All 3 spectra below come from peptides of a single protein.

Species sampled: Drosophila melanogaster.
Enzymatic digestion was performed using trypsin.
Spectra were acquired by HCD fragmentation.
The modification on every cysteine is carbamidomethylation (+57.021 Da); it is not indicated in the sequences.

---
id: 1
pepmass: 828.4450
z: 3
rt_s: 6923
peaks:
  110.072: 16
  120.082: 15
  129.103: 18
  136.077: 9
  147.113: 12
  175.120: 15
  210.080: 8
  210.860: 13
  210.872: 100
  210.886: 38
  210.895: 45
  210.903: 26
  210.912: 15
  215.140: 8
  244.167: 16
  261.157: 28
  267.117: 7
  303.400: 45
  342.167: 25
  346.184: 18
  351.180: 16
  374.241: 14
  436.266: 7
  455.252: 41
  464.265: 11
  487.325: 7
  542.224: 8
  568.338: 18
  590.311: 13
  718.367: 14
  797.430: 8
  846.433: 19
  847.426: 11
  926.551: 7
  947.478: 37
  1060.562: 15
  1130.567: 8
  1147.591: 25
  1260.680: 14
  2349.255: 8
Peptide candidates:
1) GGVHITTNKSEVLSLTQQMIGNR, 0.99
Peak identities:
| m/z | ion |
|---|---|
| 175.120 | y_1 |
| 346.184 | y_3 |
| 590.311 | y_5 |
| 718.367 | y_6 |
| 846.433 | y_7 |
| 947.478 | y_8 |
| 1060.562 | y_9 |
| 1147.591 | y_10 |
| 1260.680 | y_11 |
| 351.180 | b_4 |
| 464.265 | b_5 |
| 1130.567 | y_10-NH3 |
| 436.266 | a_5 |
| 110.072 | immonium H |

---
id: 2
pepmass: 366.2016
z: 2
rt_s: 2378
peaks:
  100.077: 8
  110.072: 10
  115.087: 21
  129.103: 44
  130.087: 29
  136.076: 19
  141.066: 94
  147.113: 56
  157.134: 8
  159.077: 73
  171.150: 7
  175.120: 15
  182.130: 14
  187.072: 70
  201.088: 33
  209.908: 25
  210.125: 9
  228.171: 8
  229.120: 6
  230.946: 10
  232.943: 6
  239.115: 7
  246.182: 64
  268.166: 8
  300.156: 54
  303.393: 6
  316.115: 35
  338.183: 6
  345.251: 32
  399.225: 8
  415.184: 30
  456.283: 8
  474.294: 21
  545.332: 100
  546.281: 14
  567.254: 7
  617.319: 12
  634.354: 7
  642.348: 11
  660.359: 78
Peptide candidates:
1) ADAEVVK, 0.99
Peak identities:
| m/z | ion |
|---|---|
| 147.113 | y_1 |
| 246.182 | y_2 |
| 345.251 | y_3 |
| 474.294 | y_4 |
| 545.332 | y_5 |
| 660.359 | y_6 |
| 187.072 | b_2 |
| 129.103 | y_1-H2O |
| 130.087 | y_1-NH3 |
| 228.171 | y_2-H2O |
| 456.283 | y_4-H2O |
| 642.348 | y_6-H2O |
| 159.077 | a_2 |
| 201.088 | internal-AE |
| 229.120 | internal-EV |
| 300.156 | internal-AEV |
| 316.115 | internal-DAE |
| 399.225 | internal-AEVV |
| 415.184 | internal-DAEV |

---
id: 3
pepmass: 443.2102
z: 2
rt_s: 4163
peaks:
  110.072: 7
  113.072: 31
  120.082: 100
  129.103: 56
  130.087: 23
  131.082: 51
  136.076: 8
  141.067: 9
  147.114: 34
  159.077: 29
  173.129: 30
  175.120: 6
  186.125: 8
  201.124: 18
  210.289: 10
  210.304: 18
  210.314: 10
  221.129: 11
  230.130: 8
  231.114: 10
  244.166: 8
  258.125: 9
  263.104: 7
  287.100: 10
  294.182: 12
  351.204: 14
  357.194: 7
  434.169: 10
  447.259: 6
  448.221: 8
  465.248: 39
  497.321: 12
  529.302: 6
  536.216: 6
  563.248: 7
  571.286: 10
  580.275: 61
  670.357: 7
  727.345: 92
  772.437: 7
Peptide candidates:
1) GTFDNGFK, 0.99
Peak identities:
| m/z | ion |
|---|---|
| 147.114 | y_1 |
| 294.182 | y_2 |
| 351.204 | y_3 |
| 465.248 | y_4 |
| 580.275 | y_5 |
| 727.345 | y_6 |
| 159.077 | b_2 |
| 129.103 | y_1-H2O |
| 130.087 | y_1-NH3 |
| 448.221 | y_4-NH3 |
| 563.248 | y_5-NH3 |
| 141.067 | b_2-H2O |
| 131.082 | a_2 |
| 263.104 | internal-FD |
| 287.100 | internal-DNG |
| 434.169 | internal-FDNG |
| 120.082 | immonium F |

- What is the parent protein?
  Succinate--CoA ligase [GDP-forming] subunit beta, mitochondrial (ScsbetaG, Q9V470).

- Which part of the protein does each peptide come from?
  ADAEVVK (52-58), GTFDNGFK (79-86), GGVHITTNKSEVLSLTQQMIGNR (87-109).

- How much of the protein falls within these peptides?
  Coverage 9% (38/416 residues).